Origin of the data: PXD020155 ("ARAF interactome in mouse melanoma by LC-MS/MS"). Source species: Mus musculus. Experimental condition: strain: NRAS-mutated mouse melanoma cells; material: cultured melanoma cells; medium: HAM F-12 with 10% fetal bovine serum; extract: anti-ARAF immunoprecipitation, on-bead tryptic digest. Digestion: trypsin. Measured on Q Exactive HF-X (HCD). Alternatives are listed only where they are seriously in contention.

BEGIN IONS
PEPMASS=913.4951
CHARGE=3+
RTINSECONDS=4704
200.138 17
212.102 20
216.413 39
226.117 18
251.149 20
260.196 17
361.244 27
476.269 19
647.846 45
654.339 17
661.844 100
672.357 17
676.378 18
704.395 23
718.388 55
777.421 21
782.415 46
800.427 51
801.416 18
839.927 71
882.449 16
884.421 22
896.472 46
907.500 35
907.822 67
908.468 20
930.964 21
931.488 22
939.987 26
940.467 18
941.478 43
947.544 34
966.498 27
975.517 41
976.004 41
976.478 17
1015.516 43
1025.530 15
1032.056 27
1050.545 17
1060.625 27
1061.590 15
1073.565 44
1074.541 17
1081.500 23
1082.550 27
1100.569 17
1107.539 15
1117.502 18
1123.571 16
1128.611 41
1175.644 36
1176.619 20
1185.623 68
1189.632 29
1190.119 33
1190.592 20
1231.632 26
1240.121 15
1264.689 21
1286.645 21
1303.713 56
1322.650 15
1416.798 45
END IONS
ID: RSLQSLDSQIGHLQDLSALTVDTLK
Match confidence: 0.99
Chemical formula: C117H200N34O41
Intensity explained: 62%
Bonds covered: 15 of 24
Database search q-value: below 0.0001
Measured neutral mass: 2737.463 Da
Order not fixed by the main ion series: R1-D7, S8-Q9, T20-V21, L24-K25
Peak assignments:
internal HL: 251.149
y2: 260.196
y3: 361.244
y4: 476.269
b12^2: 661.844
y6: 676.378
b13^2: 718.388
y14^2: 777.421
b14^2: 782.415
b7: 800.427
b15^2: 839.927
b16^2: 896.472
p-H2O^3: 907.500
p-NH3^3: 907.822
b17-NH3^2: 931.488
b17^2: 939.987
y9: 947.544
b18-H2O^2: 966.498
b18^2: 975.517
b9: 1015.516
b19^2: 1032.056
y10: 1060.625
b20-H2O^2: 1073.565
b10: 1128.611
y11: 1175.644
b11: 1185.623
b22^2: 1189.632
b23-NH3^2: 1231.632
y12: 1303.713
y13: 1416.798